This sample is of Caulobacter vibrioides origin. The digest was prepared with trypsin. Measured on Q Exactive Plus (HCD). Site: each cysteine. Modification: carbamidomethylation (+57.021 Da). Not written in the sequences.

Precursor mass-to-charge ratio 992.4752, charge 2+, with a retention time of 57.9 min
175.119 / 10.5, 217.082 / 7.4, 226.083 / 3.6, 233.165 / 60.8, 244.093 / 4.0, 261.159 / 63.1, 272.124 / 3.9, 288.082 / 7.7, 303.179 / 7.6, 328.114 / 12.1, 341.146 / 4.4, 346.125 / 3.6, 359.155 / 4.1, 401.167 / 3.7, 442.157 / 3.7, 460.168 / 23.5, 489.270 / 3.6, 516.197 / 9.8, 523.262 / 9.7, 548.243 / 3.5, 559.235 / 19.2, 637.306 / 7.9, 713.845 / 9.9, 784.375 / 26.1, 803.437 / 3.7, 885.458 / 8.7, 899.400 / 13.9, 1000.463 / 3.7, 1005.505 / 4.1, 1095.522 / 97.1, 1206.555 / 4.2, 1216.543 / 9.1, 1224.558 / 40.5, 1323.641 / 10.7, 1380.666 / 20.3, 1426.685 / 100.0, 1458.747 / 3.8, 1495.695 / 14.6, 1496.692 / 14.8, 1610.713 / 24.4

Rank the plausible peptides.
  FLIDN(+0.98)GVEPVDFNGYGAR [firm]

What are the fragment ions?
175.119: y1 | 233.165: a2 | 261.159: b2 | 272.124: N(+0.98)GV internal | 288.082: DN(+0.98)G internal | 303.179: y3 | 401.167: IDN(+0.98)G internal | 489.270: b4 | 523.262: y5 | 637.306: y6 | 784.375: y7 | 899.400: y8 | 1095.522: y10 | 1206.555: y11-H2O | 1224.558: y11 | 1323.641: y12 | 1380.666: y13 | 1495.695: y14 | 1496.692: y14 isotope | 1610.713: y15

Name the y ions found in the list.
y1, y3, y5, y6, y7, y8, y10, y11, y12, y13, y14 and y15.